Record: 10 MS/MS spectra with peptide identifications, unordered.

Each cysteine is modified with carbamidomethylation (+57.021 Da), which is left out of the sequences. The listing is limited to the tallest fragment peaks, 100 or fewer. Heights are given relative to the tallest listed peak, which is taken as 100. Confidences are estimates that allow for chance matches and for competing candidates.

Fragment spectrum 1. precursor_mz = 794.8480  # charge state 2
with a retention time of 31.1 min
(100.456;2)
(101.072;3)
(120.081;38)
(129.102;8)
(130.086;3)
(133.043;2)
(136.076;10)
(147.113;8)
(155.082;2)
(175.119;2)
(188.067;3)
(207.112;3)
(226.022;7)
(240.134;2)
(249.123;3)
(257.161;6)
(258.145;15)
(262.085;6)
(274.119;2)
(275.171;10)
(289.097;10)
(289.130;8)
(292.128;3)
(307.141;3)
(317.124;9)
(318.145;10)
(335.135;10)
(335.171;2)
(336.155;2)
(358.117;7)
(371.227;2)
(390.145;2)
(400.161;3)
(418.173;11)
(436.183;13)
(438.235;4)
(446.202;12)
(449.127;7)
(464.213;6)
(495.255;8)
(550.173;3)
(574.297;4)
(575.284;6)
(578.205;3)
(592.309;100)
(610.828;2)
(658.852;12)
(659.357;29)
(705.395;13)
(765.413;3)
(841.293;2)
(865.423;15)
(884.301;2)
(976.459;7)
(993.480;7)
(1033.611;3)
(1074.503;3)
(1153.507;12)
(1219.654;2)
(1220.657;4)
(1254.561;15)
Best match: (+43.01)-GSFTCQCLPGYQK
Est. probability: 85%
Other possibilities: none
Calculated mass: 1587.6810 Da; Share of listed intensity explained: 78%; From protein: EGF-containing fibulin-like extracellular matrix protein 1 (Efemp1, Q8BPB5); Taxon: Mus musculus; Observed mass: 1587.681 Da
Fragment assignments: 147.113: y(1)+, 275.171: y(2)+, 438.235: y(3)+, 495.255: y(4)+, 592.309: y(5)+, 705.395: y(6)+, 865.423: y(7)+, 993.480: y(8)+, 1153.507: y(9)+, 1254.561: y(10)+, 188.067: b(2)+, 335.135: b(3)+, 436.183: b(4)+, 884.301: b(7)+, 129.102: y(1)-H2O+, 130.086: y(1)-NH3+, 257.161: y(2)-H2O+, 258.145: y(2)-NH3+, 575.284: y(5)-NH3+, 976.459: y(8)-NH3+, 317.124: b(3)-H2O+, 418.173: b(4)-H2O+, 578.205: b(5)-H2O+, 307.141: a(3)+, 155.082: PG internal, 249.123: FT internal, 262.085: TC internal, 289.097: CQ internal, 292.128: YQ internal, 318.145: PGY internal, 336.155: SFT internal, 390.145: TCQ internal, 446.202: PGYQ internal, 449.127: CQC internal, 550.173: TCQC internal, 101.072: Q immonium, 120.081: F immonium, 133.043: C(cam) immonium, 136.076: Y immonium

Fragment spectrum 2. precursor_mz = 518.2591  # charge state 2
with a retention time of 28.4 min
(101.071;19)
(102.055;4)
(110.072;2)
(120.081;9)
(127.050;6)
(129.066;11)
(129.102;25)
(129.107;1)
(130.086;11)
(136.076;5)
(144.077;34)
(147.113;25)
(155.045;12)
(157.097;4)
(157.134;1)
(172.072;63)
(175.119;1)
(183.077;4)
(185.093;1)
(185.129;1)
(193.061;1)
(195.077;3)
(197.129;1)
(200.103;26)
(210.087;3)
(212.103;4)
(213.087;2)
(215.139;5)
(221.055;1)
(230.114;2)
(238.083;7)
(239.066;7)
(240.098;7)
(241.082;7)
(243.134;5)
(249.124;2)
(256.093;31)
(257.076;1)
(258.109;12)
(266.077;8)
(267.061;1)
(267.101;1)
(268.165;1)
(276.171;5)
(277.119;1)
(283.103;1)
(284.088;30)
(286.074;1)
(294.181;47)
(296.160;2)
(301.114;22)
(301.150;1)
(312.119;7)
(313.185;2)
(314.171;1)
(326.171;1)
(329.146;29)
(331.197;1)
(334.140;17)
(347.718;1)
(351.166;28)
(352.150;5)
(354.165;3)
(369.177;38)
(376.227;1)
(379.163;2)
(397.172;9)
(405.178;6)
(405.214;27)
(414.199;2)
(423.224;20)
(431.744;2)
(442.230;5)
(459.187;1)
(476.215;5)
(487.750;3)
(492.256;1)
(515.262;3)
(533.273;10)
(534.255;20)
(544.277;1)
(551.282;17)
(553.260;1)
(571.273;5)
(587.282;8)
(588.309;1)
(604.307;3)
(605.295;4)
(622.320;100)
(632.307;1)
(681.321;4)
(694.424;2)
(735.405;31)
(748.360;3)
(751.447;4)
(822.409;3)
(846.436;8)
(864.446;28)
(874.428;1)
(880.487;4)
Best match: (+43.01)-QEIAQEFK
Est. probability: 85%
Other possibilities: none
Calculated mass: 1034.5033 Da; Share of listed intensity explained: 71%; From protein: Annexin A5 (Anxa5, P48036); Taxon: Mus musculus; Observed mass: 1034.504 Da
Fragment assignments: 147.113: y(1)+, 294.181: y(2)+, 423.224: y(3)+, 551.282: y(4)+, 622.320: y(5)+, 735.405: y(6)+, 864.446: y(7)+, 172.072: b(1)+, 301.114: b(2)+, 414.199: b(3)+, 129.102: y(1)-H2O+, 130.086: y(1)-NH3+, 276.171: y(2)-H2O+, 405.214: y(3)-H2O+, 533.273: y(4)-H2O+, 534.255: y(4)-NH3+, 604.307: y(5)-H2O+, 605.295: y(5)-NH3+, 846.436: y(7)-H2O+, 283.103: b(2)-H2O+, 284.088: b(2)-NH3+, 397.172: b(3)-NH3+, 144.077: a(1)+, 157.134: IA-CO internal, 185.129: IA internal, 200.103: AQ internal, 215.139: EI-CO internal, 230.114: QE-CO internal, 240.098: QE-H2O internal, 243.134: EI internal, 249.124: EF-CO internal, 258.109: QE internal, 277.119: EF internal, 296.160: EIA-H2O internal, 313.185: IAQ internal, 314.171: EIA internal, 329.146: AQE internal, 405.178: QEF internal, 442.230: EIAQ internal, 476.215: AQEF internal, 101.071: Q immonium, 102.055: E immonium, 120.081: F immonium

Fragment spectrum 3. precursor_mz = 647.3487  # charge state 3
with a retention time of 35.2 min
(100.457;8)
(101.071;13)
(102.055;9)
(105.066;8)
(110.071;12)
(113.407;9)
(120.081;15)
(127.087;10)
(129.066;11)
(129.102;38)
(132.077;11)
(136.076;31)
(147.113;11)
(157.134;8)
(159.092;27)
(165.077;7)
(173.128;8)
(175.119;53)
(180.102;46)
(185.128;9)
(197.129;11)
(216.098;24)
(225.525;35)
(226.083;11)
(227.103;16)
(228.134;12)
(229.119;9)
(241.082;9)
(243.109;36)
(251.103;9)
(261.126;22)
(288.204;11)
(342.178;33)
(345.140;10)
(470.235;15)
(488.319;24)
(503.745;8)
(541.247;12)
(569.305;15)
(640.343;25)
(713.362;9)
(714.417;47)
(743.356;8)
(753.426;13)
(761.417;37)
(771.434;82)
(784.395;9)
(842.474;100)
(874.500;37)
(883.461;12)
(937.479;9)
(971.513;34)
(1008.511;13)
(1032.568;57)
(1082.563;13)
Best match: NQVQVALSQEAGPETVLR with an M+1 precursor
Est. probability: 99%
Other possibilities: none
Calculated mass: 1938.0171 Da; Share of listed intensity explained: 52%; From protein: RUS family member 1 (Rusf1, Q91W34); Taxon: Mus musculus; Observed mass: 1939.024 Da (M+1 peak)
Fragment assignments: 175.119: y(1)+, 288.204: y(2)+, 488.319: y(4)+, 714.417: y(6)+, 771.434: y(7)+, 842.474: y(8)+, 971.513: y(9)+, 243.109: b(2)+, 342.178: b(3)+, 470.235: b(4)+, 569.305: b(5)+, 640.343: b(6)+, 753.426: b(7)+, 226.083: b(2)-NH3+, 129.066: AG internal, 157.134: AL-CO internal, 185.128: AL internal, 216.098: SQ internal, 227.103: PE internal, 228.134: QV internal, 345.140: SQE internal, 101.071: Q immonium, 102.055: E immonium

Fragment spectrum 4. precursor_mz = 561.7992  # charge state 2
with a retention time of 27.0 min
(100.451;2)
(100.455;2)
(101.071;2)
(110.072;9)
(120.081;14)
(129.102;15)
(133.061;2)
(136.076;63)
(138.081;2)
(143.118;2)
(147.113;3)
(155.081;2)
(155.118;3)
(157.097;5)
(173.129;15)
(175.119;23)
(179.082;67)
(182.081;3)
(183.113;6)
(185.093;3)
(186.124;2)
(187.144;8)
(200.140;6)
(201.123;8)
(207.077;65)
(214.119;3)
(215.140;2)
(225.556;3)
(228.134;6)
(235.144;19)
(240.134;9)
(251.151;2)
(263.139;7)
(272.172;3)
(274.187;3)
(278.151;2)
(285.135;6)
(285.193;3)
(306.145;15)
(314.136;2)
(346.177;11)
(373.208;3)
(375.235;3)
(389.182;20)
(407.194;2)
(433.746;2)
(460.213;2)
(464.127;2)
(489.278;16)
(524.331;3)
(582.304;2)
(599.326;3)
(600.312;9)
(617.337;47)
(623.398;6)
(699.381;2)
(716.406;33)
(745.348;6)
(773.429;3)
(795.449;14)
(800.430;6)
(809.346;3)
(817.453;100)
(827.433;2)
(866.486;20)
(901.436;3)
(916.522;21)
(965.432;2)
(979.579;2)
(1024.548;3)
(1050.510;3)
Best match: (+43.01)-YVTVQNTVR
Est. probability: 85%
Other possibilities: none
Calculated mass: 1121.5829 Da; Share of listed intensity explained: 71%; Observed mass: 1121.584 Da
Fragment assignments: 175.119: y(1)+, 274.187: y(2)+, 375.235: y(3)+, 489.278: y(4)+, 617.337: y(5)+, 716.406: y(6)+, 817.453: y(7)+, 916.522: y(8)+, 207.077: b(1)+, 306.145: b(2)+, 407.194: b(3)+, 599.326: y(5)-H2O+, 600.312: y(5)-NH3+, 699.381: y(6)-NH3+, 800.430: y(7)-NH3+, 389.182: b(3)-H2O+, 179.082: a(1)+, 278.151: a(2)+, 173.129: VT-CO internal, 183.113: VT-H2O internal, 200.140: VQ-CO internal, 201.123: VT internal, 228.134: VQ internal, 101.071: Q immonium, 136.076: Y immonium

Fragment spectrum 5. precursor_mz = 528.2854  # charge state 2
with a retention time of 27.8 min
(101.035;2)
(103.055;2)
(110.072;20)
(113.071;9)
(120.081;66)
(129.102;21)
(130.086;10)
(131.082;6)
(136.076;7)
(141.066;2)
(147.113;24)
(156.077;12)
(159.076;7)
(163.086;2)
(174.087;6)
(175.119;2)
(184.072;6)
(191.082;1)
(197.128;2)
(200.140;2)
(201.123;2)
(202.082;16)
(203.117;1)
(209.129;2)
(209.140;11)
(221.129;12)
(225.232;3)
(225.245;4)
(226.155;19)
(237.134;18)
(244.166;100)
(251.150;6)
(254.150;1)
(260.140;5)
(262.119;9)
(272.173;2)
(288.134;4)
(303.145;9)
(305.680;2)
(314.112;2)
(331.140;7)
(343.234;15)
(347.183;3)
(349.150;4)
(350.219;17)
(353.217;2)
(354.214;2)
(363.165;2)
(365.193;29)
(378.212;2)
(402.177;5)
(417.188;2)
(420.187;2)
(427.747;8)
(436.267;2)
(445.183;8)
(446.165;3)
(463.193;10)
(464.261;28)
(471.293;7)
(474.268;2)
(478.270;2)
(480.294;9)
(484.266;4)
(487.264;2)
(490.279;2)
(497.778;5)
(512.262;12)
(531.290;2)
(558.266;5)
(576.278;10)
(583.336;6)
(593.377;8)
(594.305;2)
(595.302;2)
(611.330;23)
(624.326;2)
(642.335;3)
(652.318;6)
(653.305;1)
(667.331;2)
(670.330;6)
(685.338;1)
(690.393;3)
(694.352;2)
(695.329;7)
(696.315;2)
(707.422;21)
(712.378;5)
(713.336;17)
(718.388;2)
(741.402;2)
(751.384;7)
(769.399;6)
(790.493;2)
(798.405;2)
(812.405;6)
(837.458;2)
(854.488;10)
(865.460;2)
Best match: (+43.01)-GTFNIHVPK
Est. probability: 85%
Other possibilities: none
Calculated mass: 1054.5560 Da; Share of listed intensity explained: 72%; From protein: Embigin (Emb, P21995); Taxon: Mus musculus; Observed mass: 1054.556 Da
Fragment assignments: 147.113: y(1)+, 244.166: y(2)+, 343.234: y(3)+, 480.294: y(4)+, 593.377: y(5)+, 707.422: y(6)+, 354.214: y(6)++, 854.488: y(7)+, 427.747: y(7)++, 478.270: y(8)++, 101.035: b(1)+, 202.082: b(2)+, 349.150: b(3)+, 463.193: b(4)+, 576.278: b(5)+, 713.336: b(6)+, 812.405: b(7)+, 129.102: y(1)-H2O+, 130.086: y(1)-NH3+, 226.155: y(2)-H2O+, 690.393: y(6)-NH3+, 837.458: y(7)-NH3+, 184.072: b(2)-H2O+, 331.140: b(3)-H2O+, 445.183: b(4)-H2O+, 446.165: b(4)-NH3+, 558.266: b(5)-H2O+, 695.329: b(6)-H2O+, 696.315: b(6)-NH3+, 174.087: a(2)+, 685.338: a(6)+, 197.128: VP internal, 209.140: HV-CO internal, 237.134: HV internal, 251.150: IH internal, 262.119: FN internal, 350.219: IHV internal, 363.165: TFN internal, 365.193: NIH internal, 464.261: NIHV internal, 512.262: FNIH internal, 110.072: H immonium, 120.081: F immonium

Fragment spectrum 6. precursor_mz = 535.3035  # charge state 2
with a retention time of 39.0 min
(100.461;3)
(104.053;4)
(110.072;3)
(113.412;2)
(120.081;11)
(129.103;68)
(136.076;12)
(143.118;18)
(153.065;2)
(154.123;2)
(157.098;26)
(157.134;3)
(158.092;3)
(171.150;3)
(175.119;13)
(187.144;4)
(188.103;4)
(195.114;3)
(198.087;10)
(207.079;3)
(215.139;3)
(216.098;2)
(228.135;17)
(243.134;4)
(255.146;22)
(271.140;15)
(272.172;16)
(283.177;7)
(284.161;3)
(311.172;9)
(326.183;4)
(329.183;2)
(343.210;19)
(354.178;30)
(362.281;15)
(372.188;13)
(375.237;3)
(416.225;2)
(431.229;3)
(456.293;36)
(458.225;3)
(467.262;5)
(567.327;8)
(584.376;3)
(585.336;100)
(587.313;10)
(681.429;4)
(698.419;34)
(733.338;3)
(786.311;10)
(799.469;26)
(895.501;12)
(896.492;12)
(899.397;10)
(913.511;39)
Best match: (+43.01)-INTIEIAPR
Est. probability: 90%
Other possibilities: none
Calculated mass: 1068.5928 Da; Share of listed intensity explained: 76%; From protein: Large ribosomal subunit protein bL21m (Mrpl21, Q9D1N9); Taxon: Mus musculus; Observed mass: 1068.592 Da
Fragment assignments: 175.119: y(1)+, 272.172: y(2)+, 343.210: y(3)+, 456.293: y(4)+, 585.336: y(5)+, 698.419: y(6)+, 799.469: y(7)+, 913.511: y(8)+, 157.098: b(1)+, 271.140: b(2)+, 372.188: b(3)+, 158.092: y(1)-NH3+, 255.146: y(2)-NH3+, 326.183: y(3)-NH3+, 567.327: y(5)-H2O+, 896.492: y(8)-NH3+, 354.178: b(3)-H2O+, 467.262: b(4)-H2O+, 129.103: a(1)+, 187.144: TI-CO internal, 188.103: NT-CO internal, 198.087: NT-H2O internal, 215.139: TI internal, 216.098: NT internal, 243.134: IE internal, 311.172: NTI-H2O internal, 329.183: NTI internal, 458.225: NTIE internal

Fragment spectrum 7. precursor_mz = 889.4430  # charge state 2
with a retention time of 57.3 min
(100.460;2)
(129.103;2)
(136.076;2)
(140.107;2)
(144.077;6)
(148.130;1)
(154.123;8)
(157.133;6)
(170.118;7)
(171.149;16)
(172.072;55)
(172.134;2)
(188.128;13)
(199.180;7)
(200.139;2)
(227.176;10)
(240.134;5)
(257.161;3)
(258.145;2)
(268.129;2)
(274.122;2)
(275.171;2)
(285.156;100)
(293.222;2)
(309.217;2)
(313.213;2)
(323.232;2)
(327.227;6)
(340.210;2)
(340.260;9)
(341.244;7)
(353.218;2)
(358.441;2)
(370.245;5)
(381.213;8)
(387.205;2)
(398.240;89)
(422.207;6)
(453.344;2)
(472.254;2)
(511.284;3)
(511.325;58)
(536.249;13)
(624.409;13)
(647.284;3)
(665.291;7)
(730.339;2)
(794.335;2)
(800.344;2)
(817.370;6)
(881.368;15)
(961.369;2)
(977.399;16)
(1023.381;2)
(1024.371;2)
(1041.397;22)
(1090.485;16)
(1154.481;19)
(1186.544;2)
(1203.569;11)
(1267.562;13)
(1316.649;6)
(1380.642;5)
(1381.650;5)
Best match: (+43.01)-QLLLLLCSEENM(+15.99)QK
Est. probability: 90%
Other possibilities: none
Calculated mass: 1776.8750 Da; Share of listed intensity explained: 85%; From protein: Leucine-rich PPR motif-containing protein, mitochondrial (Lrpprc, Q6PB66); Taxon: Mus musculus; Observed mass: 1776.871 Da
Fragment assignments: 275.171: y(2)+, 422.207: y(3)+, 536.249: y(4)+, 665.291: y(5)+, 794.335: y(6)+, 881.368: y(7)+, 1041.397: y(8)+, 1154.481: y(9)+, 1267.562: y(10)+, 1380.642: y(11)+, 172.072: b(1)+, 285.156: b(2)+, 398.240: b(3)+, 511.325: b(4)+, 624.409: b(5)+, 129.103: y(1)-H2O+, 258.145: y(2)-NH3+, 472.254: y(4)-CH4SO+, 647.284: y(5)-H2O+, 730.339: y(6)-CH4SO+, 817.370: y(7)-CH4SO+, 977.399: y(8)-CH4SO+, 1023.381: y(8)-H2O+, 1024.371: y(8)-NH3+, 1090.485: y(9)-CH4SO+, 1203.569: y(10)-CH4SO+, 1316.649: y(11)-CH4SO+, 268.129: b(2)-NH3+, 381.213: b(3)-NH3+, 144.077: a(1)+, 257.161: a(2)+, 370.245: a(3)+, 199.180: LL-CO internal, 227.176: LL internal, 274.122: LC internal, 340.260: LLL internal, 387.205: LLC internal, 453.344: LLLL internal, 1381.650: y(11)+ isotope

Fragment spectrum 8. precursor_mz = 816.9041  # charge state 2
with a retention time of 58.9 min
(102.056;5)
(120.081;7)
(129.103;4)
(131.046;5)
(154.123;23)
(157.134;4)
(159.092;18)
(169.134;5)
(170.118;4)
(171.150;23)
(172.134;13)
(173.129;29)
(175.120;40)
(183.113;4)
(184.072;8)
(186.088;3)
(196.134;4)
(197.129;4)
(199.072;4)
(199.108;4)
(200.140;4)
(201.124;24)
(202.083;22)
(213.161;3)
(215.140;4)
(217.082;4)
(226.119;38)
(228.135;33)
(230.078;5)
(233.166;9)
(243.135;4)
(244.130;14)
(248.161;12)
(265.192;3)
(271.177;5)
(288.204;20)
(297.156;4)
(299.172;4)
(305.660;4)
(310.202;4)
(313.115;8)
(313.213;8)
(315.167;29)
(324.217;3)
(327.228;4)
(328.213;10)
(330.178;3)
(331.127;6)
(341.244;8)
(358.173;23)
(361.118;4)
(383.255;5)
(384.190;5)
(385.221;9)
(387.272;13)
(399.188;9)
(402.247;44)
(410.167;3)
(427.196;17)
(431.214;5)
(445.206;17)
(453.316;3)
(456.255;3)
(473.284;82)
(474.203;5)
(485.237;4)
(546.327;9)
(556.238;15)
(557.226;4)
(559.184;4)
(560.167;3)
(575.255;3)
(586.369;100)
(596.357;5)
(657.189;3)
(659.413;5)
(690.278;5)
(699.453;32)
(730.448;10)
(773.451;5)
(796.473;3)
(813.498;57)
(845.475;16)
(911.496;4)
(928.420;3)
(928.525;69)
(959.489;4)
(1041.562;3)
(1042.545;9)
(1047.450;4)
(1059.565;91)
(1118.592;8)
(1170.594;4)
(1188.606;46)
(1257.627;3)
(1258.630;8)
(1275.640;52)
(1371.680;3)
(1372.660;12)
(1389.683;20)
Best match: (+43.01)-SLNSEMDNILANLR
Est. probability: 90%
Other possibilities: none
Calculated mass: 1631.7937 Da; Share of listed intensity explained: 72%; From protein: Trifunctional enzyme subunit alpha, mitochondrial (Hadha, Q8BMS1); Taxon: Mus musculus; Observed mass: 1631.794 Da
Fragment assignments: 175.120: y(1)+, 288.204: y(2)+, 402.247: y(3)+, 473.284: y(4)+, 586.369: y(5)+, 699.453: y(6)+, 813.498: y(7)+, 928.525: y(8)+, 1059.565: y(9)+, 1188.606: y(10)+, 1275.640: y(11)+, 1389.683: y(12)+, 131.046: b(1)+, 244.130: b(2)+, 358.173: b(3)+, 445.206: b(4)+, 1047.450: b(9)+, 271.177: y(2)-NH3+, 385.221: y(3)-NH3+, 456.255: y(4)-NH3+, 796.473: y(7)-NH3+, 911.496: y(8)-NH3+, 1041.562: y(9)-H2O+, 1042.545: y(9)-NH3+, 1170.594: y(10)-H2O+, 1257.627: y(11)-H2O+, 1371.680: y(12)-H2O+, 1372.660: y(12)-NH3+, 226.119: b(2)-H2O+, 427.196: b(4)-H2O+, 556.238: b(5)-H2O+, 557.226: b(5)-NH3+, 330.178: a(3)+, 184.072: NS-H2O internal, 186.088: AN internal, 199.072: SE-H2O internal, 200.140: LN-CO internal, 202.083: NS internal, 217.082: SE internal, 228.135: LN internal, 230.078: DN internal, 297.156: LNS-H2O internal, 299.172: LAN internal, 313.115: NSE-H2O internal, 315.167: LNS internal, 331.127: NSE internal, 361.118: MDN internal, 474.203: MDNI internal, 102.056: E immonium

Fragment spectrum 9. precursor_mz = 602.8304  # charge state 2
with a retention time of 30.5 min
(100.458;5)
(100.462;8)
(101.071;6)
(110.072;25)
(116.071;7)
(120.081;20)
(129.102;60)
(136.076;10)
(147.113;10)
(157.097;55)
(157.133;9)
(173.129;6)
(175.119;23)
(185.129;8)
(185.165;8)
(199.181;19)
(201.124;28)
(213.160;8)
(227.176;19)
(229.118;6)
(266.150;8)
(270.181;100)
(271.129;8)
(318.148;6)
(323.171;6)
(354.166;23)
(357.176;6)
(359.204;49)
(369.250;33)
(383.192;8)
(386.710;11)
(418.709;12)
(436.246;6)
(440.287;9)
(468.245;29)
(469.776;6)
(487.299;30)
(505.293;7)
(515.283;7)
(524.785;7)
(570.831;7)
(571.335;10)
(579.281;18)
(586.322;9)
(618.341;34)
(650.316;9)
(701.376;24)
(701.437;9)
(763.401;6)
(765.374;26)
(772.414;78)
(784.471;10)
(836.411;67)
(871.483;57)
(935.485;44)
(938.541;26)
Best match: (+43.01)-LIVAM(+15.99)MKPSR
Est. probability: 85%
Other possibilities: none
Calculated mass: 1203.6468 Da; Share of listed intensity explained: 70%; From protein: Annexin A5 (Anxa5, P48036); Taxon: Mus musculus; Observed mass: 1203.646 Da
Fragment assignments: 175.119: y(1)+, 359.204: y(3)+, 487.299: y(4)+, 618.341: y(5)+, 765.374: y(6)+, 383.192: y(6)++, 836.411: y(7)+, 418.709: y(7)++, 935.485: y(8)+, 468.245: y(8)++, 524.785: y(9)++, 157.097: b(1)+, 270.181: b(2)+, 369.250: b(3)+, 440.287: b(4)+, 701.376: y(6)-CH4SO+, 772.414: y(7)-CH4SO+, 386.710: y(7)-CH4SO++, 871.483: y(8)-CH4SO+, 436.246: y(8)-CH4SO++, 129.102: a(1)+, 570.831: parent-CH4SO++, 185.165: IV-CO internal, 213.160: IV internal, 318.148: VAM(+15.99) internal, 571.335: parent-CH4SO++ isotope

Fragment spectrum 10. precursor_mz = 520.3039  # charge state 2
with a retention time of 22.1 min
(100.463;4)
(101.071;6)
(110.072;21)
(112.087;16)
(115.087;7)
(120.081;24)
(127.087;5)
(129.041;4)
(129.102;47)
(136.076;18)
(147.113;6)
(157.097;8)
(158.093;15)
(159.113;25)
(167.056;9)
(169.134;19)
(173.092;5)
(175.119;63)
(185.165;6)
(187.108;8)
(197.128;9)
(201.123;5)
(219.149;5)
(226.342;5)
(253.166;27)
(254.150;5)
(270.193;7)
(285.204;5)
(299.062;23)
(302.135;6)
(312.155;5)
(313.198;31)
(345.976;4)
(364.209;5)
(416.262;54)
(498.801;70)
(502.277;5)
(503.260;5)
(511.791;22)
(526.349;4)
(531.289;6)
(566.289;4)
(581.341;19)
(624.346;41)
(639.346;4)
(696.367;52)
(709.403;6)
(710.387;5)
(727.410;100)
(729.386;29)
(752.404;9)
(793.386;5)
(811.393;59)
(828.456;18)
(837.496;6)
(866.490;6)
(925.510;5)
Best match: (+43.01)-LRPVDQLR
Est. probability: 90%
Other possibilities: none
Calculated mass: 1038.5934 Da; Share of listed intensity explained: 49%; From protein: Nuclear pore complex protein Nup155 (Nup155, Q99P88); Taxon: Mus musculus; Observed mass: 1038.593 Da
Fragment assignments: 175.119: y(1)+, 416.262: y(3)+, 531.289: y(4)+, 727.410: y(6)+, 364.209: y(6)++, 157.097: b(1)+, 313.198: b(2)+, 624.346: b(5)+, 752.404: b(6)+, 158.093: y(1)-NH3+, 270.193: y(2)-H2O+, 709.403: y(6)-H2O+, 710.387: y(6)-NH3+, 866.490: y(7)-NH3+, 129.102: a(1)+, 285.204: a(2)+, 511.791: parent-NH3++, 169.134: PV-CO internal, 197.128: PV internal, 312.155: PVD internal, 101.071: Q immonium, 112.087: R-NH3 immonium

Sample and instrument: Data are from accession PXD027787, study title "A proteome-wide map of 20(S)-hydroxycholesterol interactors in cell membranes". Species sampled: Mus musculus. A biotinylated, photoreactive chemoproteomics probe mimicking the osteogenic oxysterol 20(S)-hydroxycholesterol was used to map its protein interactors in membranes of living mouse fibroblasts. Probe pulldowns with competition by 20(S)-hydroxycholesterol and related sterols were quantified by TMT multiplexing or label-free analysis. Proteins were cut into peptides with trypsin. The fragments were produced by HCD.